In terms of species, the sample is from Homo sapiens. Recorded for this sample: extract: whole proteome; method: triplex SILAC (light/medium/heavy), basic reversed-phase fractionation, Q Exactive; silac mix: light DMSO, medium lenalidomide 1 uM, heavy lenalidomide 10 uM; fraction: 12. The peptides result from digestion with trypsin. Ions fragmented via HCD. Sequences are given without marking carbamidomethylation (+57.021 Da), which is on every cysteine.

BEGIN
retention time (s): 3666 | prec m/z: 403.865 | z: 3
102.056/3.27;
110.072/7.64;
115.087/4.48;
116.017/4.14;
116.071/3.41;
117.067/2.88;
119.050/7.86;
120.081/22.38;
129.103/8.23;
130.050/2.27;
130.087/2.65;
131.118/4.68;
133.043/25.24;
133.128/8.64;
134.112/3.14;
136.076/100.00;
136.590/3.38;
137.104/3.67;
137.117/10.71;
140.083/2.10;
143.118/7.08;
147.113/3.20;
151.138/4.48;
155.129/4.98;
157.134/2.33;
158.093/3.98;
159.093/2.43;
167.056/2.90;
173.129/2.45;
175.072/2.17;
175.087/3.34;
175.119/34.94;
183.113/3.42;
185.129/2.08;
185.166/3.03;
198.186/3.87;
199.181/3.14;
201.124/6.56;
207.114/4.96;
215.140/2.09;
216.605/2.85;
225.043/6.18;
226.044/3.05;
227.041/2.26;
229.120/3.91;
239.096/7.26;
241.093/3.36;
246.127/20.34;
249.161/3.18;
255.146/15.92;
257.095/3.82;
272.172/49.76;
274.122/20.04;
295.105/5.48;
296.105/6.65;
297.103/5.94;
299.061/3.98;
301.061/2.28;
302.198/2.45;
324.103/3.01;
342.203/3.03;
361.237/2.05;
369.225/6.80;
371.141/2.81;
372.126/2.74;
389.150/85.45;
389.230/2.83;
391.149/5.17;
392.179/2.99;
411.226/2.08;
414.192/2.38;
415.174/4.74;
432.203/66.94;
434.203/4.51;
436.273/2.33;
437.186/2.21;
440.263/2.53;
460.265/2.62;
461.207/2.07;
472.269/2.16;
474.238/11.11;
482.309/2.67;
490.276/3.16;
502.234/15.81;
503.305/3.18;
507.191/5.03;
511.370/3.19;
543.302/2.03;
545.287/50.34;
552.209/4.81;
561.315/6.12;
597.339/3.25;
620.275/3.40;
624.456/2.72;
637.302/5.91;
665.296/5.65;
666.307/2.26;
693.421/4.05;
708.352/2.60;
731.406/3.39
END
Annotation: 133.043: a1; 136.076: imm Y; 136.590: y2²⁺; 158.093: y1-NH3; 175.119: y1; 201.124: int(LD-CO); 216.605: y3²⁺; 229.120: int(LD); 246.127: a2; 255.146: y2-NH3; 272.172: y2; 274.122: b2; 342.203: int(LDL); 371.141: b3-H2O; 389.150: b3; 414.192: y3-H2O; 415.174: y3-NH3; 432.203: y3; 437.186: int(YLC); 474.238: a4; 502.234: b4; 545.287: y4; 637.302: a5; 665.296: b5; 708.352: y5
Suggested sequence: CLDLYLCPR - very high, 99%
Theoretical neutral mass: 1208.5682 Da | Explained intensity: 64% | Taxon: Homo sapiens | Precursor neutral mass: 1208.573 Da | Order not shown by the fragments: C1-L2